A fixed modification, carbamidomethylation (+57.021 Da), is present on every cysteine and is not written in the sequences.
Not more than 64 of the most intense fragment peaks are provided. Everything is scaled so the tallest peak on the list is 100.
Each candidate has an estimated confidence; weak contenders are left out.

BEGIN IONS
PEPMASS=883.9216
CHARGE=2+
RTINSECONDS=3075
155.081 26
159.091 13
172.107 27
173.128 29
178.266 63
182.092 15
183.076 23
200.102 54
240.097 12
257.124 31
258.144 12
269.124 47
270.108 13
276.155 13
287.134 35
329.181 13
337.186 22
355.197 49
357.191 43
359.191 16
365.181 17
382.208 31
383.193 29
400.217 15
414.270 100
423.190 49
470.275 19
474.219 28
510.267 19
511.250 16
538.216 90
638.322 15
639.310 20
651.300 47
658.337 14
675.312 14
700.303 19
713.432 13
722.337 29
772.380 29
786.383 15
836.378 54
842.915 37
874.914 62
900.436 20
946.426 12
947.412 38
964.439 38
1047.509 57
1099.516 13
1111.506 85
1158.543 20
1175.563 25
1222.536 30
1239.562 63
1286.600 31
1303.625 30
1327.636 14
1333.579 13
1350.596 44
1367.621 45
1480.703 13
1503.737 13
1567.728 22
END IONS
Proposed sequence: QASIQQFQNAIDM(+15.99)EK
Estimated confidence: 0.99
Modified residues: oxidation on M13
Precursor error: -1.0 ppm
Bond coverage: 12 of 14
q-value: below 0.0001
Measured neutral mass: 1765.829 Da
Order not fixed by the main ion series: Q1-A2, E14-K15
Peaks accounted for: 538.216 y4 | 1111.506 y9 | 1239.562 y10 | 874.914 parent-18^2 | 1047.509 y9-64 | 200.102 b2 | 836.378 y7 | 423.190 y3 | 269.124 b3-18 | 651.300 y5 | 1367.621 y11 | 1350.596 y11-17 | 947.412 y8-17 | 964.439 y8 | 287.134 b3 | 382.208 b4-18 | 257.124 int. QQ | 1222.536 y10-17 | 1303.625 y11-64 | 722.337 y6 | 772.380 y7-64 | 383.193 b4-17 | 474.219 y4-64 | 172.107 a2 | 1175.563 y10-64 | 183.076 b2-17 | 1567.728 y13 | 639.310 b6-17 | 900.436 y8-64 | 510.267 b5-18 | 511.250 b5-17 | 359.191 y3-64 | 400.217 b4 | 786.383 b7-17 | 182.092 b2-18 | 638.322 b6-18 | 675.312 y11-18^2 | 658.337 y6-64 | 276.155 y2 | 1503.737 y13-64 | 270.108 b3-17 | 1099.516 b10-17 | 1480.703 y12 | 329.181 int. SIQ | 258.144 y2-18 | 946.426 y8-18

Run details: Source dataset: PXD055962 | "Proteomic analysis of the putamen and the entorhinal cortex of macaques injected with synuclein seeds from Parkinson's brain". Conditions of this sample: organism: Papio (baboon). Cleavage enzyme: trypsin. Precursors were fragmented using HCD; instrument: Orbitrap Fusion Lumos.